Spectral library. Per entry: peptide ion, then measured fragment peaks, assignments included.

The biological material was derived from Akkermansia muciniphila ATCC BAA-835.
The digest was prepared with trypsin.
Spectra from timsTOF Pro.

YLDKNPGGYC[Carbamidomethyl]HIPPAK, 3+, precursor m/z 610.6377
    249.16, 210 <a2>
    315.20, 482 <y3>
    369.66, 153
    412.25, 573 <y4>
    413.25, 231
    471.25, 152
    517.75, 327
    518.25, 378
    520.28, 160 <b4>
    525.34, 160 <y5>
    534.15, 272
    558.24, 357
    573.28, 159
    579.24, 853
    588.25, 283
    588.73, 573
    589.77, 163
    598.79, 261 <y11^2+>
    603.73, 170
    605.30, 349
    634.32, 466 <b5>
    662.39, 498 <y6>
    719.86, 199 <y13^2+>
    785.36, 149
    786.33, 217
    834.42, 345
    842.90, 439
    1034.49, 179
    1115.46, 416
    1176.49, 881
    1196.59, 839 <y11>
    1201.49, 1116
    1203.53, 358
    1219.51, 7588
    1305.56, 742 <b11>
    1418.65, 625 <b12>
    1553.74, 1060
    1553.75, 1337 <y14>
    1829.90, 10000 <precursor>
    1832.87, 708
ID confidence: high, 99%

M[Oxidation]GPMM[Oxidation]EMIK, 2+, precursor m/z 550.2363
    259.07, 891
    260.20, 1068 <y2>
    338.17, 752
    408.12, 764 <int MM[Oxidation]E>
    412.71, 777
    448.20, 4233 <y7^2+>
    472.73, 922
    477.19, 916
    518.76, 1112
    518.78, 2079
    520.28, 1876 <y4>
    529.26, 1365
    532.23, 1207
    541.19, 897
    541.28, 1251
    541.73, 2129 <precursor-NH3^2+>
    603.31, 2135
    630.32, 758
    664.56, 815
    667.32, 2477 <y5>
    687.35, 777
    709.23, 739 <b6>
    710.35, 1194
    713.35, 1105
    776.28, 1946 <b7-CH4SO>
    776.37, 847
    798.35, 2230 <y6>
    824.43, 1169
    831.41, 1731 <y7-CH4SO>
    840.29, 1068 <b7>
    895.40, 1775 <y7>
    897.42, 2085
    952.42, 884 <y8>
    962.40, 1490
    971.45, 2766
    991.53, 1580
    1001.51, 1428
    1035.46, 10000
    1099.55, 6646
    1100.52, 4863
ID confidence: fairly high, 90%

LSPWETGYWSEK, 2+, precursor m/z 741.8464
    244.13, 263
    256.15, 134 <int PW-CO>
    284.14, 199 <int PW>
    329.22, 294
    357.21, 353
    363.19, 213 <y3>
    413.18, 129 <int PWE>
    451.23, 164
    456.28, 179
    549.27, 213 <y4>
    571.31, 108
    613.30, 216 <b5>
    633.29, 133
    683.32, 157
    712.33, 131 <y5>
    754.35, 400
    769.35, 204 <y6>
    855.39, 154
    870.40, 555 <y7>
    912.42, 481
    999.44, 210 <y8>
    1000.44, 323
    1027.45, 853
    1126.52, 722
    1185.53, 133 <y9>
    1278.61, 123
    1282.57, 10000 <y10>
    1284.01, 133
    1296.62, 195
    1369.60, 1030 <y11>
    1464.69, 523
    1482.70, 753
    1484.68, 189
ID confidence: high, 99%